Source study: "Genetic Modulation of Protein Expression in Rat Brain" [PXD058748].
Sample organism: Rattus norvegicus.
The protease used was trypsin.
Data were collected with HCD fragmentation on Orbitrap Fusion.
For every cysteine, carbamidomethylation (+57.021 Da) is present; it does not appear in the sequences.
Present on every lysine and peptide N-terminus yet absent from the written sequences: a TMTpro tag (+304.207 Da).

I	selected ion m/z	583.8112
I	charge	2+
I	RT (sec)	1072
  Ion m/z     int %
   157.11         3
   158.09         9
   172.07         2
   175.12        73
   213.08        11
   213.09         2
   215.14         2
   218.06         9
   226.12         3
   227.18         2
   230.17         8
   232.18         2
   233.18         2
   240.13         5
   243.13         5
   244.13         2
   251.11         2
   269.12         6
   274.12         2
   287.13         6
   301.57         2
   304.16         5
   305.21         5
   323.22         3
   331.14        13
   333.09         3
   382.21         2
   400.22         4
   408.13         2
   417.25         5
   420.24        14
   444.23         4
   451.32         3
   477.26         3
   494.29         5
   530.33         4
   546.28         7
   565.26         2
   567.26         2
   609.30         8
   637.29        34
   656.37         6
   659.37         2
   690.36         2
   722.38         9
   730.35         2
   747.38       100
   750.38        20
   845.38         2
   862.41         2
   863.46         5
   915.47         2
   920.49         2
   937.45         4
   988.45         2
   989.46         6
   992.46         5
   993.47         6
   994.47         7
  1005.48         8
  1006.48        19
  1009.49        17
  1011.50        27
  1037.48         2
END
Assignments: 175.12 -> y1 +R | 304.16 -> y2 +E | 417.25 -> y3 +I | 530.33 -> y4 +I | 690.36 -> y5 +C | 747.38 -> y6 +G | 420.24 -> b1 +D | 477.26 -> b2 +G | 637.29 -> b3 +C | 750.38 -> b4 +I | 863.46 -> b5 +I | 157.11 -> y1-H2O | 158.09 -> y1-NH3 | 287.13 -> y2-NH3 | 400.22 -> y3-NH3 | 730.35 -> y6-NH3 | 609.30 -> a3 | 722.38 -> a4 | 215.14 -> int. IE-CO | 218.06 -> int. GC | 227.18 -> int. II | 243.13 -> int. IE | 274.12 -> int. CI | 331.14 -> int. GCI | 444.23 -> int. GCII | 305.21 -> whole tag
Ranking:
1) DGCIIER - 0.99
Mods: only the fixed ones; Formula: C42[13C]7H84N12[15N]2O16S; Calculated monoisotopic mass: 1165.6086 Da; Intensity explained: 64%; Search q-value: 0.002; Observed mass: 1165.608 Da; Order not shown by the fragments: none